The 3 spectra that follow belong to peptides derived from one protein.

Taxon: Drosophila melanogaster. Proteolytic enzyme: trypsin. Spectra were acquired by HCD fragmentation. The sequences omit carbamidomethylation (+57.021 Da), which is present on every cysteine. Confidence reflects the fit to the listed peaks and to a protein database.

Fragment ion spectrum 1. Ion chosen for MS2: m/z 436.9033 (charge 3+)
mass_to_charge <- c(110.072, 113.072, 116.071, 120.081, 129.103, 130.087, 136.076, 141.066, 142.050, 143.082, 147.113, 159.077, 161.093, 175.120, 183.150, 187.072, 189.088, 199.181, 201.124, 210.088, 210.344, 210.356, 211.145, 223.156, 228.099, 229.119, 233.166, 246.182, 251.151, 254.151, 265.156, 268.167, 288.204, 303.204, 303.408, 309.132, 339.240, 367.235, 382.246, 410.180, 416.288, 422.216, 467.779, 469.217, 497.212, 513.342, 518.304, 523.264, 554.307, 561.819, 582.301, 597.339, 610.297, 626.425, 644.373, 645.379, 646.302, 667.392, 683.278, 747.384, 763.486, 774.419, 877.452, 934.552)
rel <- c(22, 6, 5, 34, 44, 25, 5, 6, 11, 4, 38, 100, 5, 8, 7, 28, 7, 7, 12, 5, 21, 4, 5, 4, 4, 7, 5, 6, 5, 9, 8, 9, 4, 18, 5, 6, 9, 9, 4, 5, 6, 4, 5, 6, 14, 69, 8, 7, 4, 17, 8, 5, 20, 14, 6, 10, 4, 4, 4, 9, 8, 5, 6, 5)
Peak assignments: 147.113 = y1 +K, 246.182 = y2 +V, 303.204 = y3 +G, 416.288 = y4 +I, 513.342 = y5 +P, 626.425 = y6 +I, 763.486 = y7 +H, 382.246 = y7(2+), 934.552 = y9 +GN, 467.779 = y9(2+), 518.304 = y10(2+) +T, 561.819 = y11(2+) +S, 597.339 = y12(2+) +A, 187.072 = b2 +N(deam)A, 683.278 = b7, 129.103 = y1-H2O, 130.087 = y1-NH3, 523.264 = b11-H2O(2+), 159.077 = a2, 161.093 = int(ST-CO), 183.150 = int(IP-CO), 189.088 = int(ST), 211.145 = int(IP), 223.156 = int(HI-CO), 251.151 = int(HI), 268.167 = int(PIG), 309.132 = int(GNH), 367.235 = int(PIGV), 410.180 = int(TGNH), 422.216 = int(GNHI), 110.072 = imm H
Candidate peptides: {"N(deam)ASTGNHIPIGVK": "99%"}

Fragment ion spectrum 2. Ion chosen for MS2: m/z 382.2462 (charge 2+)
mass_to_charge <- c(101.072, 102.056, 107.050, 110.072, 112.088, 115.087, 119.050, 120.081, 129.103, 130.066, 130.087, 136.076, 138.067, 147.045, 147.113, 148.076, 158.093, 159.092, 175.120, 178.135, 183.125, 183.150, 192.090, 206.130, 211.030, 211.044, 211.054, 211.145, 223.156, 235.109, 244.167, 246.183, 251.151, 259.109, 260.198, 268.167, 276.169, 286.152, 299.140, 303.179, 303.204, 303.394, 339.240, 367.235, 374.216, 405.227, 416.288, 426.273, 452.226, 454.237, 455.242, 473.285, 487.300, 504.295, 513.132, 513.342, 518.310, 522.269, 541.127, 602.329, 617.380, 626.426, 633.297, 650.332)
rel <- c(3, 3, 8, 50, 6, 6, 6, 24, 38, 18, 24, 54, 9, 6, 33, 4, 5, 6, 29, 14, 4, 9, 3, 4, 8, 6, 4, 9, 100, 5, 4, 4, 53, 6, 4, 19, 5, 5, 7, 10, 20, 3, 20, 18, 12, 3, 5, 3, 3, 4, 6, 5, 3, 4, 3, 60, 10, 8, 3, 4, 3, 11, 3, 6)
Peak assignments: 147.113 = y1 +K, 246.183 = y2 +V, 303.204 = y3 +G, 416.288 = y4 +I, 513.342 = y5 +P, 626.426 = y6 +I, 251.151 = b2 +HI, 518.310 = b5 +PIG, 617.380 = b6 +V, 129.103 = y1-H2O, 130.087 = y1-NH3, 223.156 = a2, 183.150 = int(IP-CO), 211.145 = int(IP), 268.167 = int(PIG), 367.235 = int(PIGV), 110.072 = imm H
Candidate peptides: {"HIPIGVK": "99%"}

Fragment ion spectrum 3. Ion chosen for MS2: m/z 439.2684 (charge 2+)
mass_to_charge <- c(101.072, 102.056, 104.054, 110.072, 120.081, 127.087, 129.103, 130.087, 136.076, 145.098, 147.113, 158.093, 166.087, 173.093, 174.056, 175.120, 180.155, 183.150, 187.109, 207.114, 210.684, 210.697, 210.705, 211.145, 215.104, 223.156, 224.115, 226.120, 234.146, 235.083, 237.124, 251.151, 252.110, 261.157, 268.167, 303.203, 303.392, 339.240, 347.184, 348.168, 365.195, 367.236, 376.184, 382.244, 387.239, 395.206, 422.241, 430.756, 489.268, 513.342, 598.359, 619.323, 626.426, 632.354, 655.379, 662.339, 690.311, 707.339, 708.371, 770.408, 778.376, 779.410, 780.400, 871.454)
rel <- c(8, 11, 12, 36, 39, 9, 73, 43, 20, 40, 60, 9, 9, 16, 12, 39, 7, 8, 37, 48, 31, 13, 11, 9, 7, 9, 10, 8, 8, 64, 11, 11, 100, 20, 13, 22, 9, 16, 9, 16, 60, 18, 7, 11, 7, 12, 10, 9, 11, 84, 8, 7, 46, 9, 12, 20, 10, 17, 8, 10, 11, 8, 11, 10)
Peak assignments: 147.113 = y1 +K, 303.203 = y3 +GV, 513.342 = y5 +PI, 626.426 = y6 +I, 382.244 = y7(2+) +H, 252.110 = b2 +NH, 365.195 = b3 +I, 632.354 = b6 +PIG, 129.103 = y1-H2O, 130.087 = y1-NH3, 235.083 = b2-NH3, 347.184 = b3-H2O, 348.168 = b3-NH3, 224.115 = a2, 430.756 = precursor-NH3(2+), 183.150 = int(IP-CO), 211.145 = int(IP), 223.156 = int(HI-CO), 251.151 = int(HI), 268.167 = int(PIG), 367.236 = int(PIGV), 110.072 = imm H
Candidate peptides: {"NHIPIGVK": "99%"}

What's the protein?
10 kDa heat shock protein, mitochondrial (Dmel\CG11267, Q9VU35).

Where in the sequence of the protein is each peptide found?
NASTGNHIPIGVK (54-66), NHIPIGVK (59-66), HIPIGVK (60-66).

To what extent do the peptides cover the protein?
Covered: 13 of 103 residues = 13%.